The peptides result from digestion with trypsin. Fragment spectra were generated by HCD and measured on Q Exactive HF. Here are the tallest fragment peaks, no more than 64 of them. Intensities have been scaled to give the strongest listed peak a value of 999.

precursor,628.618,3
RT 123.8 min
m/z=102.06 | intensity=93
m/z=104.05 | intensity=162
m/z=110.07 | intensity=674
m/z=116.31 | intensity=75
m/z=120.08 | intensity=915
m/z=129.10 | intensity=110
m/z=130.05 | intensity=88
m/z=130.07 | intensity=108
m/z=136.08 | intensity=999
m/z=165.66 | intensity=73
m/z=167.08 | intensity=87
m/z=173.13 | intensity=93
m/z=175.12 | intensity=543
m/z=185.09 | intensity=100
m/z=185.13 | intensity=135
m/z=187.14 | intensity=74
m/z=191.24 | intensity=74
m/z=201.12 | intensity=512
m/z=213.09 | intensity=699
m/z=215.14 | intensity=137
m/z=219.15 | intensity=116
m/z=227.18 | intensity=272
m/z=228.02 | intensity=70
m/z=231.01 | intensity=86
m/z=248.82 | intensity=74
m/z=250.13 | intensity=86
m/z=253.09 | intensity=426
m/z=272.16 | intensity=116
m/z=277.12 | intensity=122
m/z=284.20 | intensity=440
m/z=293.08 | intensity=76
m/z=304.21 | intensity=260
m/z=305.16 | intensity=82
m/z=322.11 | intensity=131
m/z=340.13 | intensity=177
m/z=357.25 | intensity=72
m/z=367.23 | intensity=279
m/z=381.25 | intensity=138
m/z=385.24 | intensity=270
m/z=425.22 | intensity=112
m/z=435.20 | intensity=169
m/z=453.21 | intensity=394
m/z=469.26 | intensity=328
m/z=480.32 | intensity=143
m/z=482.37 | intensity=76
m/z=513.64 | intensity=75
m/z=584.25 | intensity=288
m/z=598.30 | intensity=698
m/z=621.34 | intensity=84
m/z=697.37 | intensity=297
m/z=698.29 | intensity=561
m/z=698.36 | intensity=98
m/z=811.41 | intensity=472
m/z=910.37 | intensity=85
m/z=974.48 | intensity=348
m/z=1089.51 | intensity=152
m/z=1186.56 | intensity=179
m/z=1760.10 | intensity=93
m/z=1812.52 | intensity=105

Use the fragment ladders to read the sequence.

With a charge of 3+, the precursor at m/z 628.618 amounts to 1882.832 Da as a neutral molecule.

y series, C-terminal residue first, counted from water plus a proton (19.018):
y1 175.12: +156.10 = R
y3 469.26: +294.14 = tentatively F + F
y4 598.30: +129.04 = E
y5 697.37: +99.07 = V
y6 811.41: +114.04 = N
y7 974.48: +163.07 = Y
y8 1089.51: +115.03 = D
y9 1186.56: +97.05 = P
Step from the last y ion to MH+: 697.28 = a stretch of undetermined residues

Series: b; read from: N-terminus; start: a proton (1.007):
b2 253.09: +252.08 = a gap that could be D + H
b3 340.13: +87.04 = S
b4 453.21: +113.08 = L/I
b5 584.25: +131.04 = M
b6 698.29: +114.04 = N
b8 910.37: +212.08 = a gap that could be D + P

These singly charged ions give only part of the sequence: [252.08]SLMNPDYNVE[294.14]R. Leu and Ile weigh the same, so both are written L.

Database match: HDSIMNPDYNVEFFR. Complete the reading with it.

252.08 Da is HD, whose residues add up to 252.086.
294.14 Da is FF, whose residues add up to 294.137.
Peptide mass: 1882.831 Da (calculated).

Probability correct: 0.99
Labelled peaks:
102.06 immonium E
104.05 immonium M
110.07 immonium H
120.08 immonium F
136.08 immonium Y
173.13 int. SI-CO
175.12 y1
185.09 int. PD-CO
201.12 int. SI
213.09 int. PD
253.09 b2
277.12 int. EF
305.16 y2-NH3
322.11 b3-H2O
340.13 b3
425.22 a4
435.20 b4-H2O
453.21 b4
469.26 y3
584.25 b5
598.30 y4
697.37 y5
698.29 b6
811.41 y6
910.37 b8
974.48 y7
1089.51 y8
1186.56 y9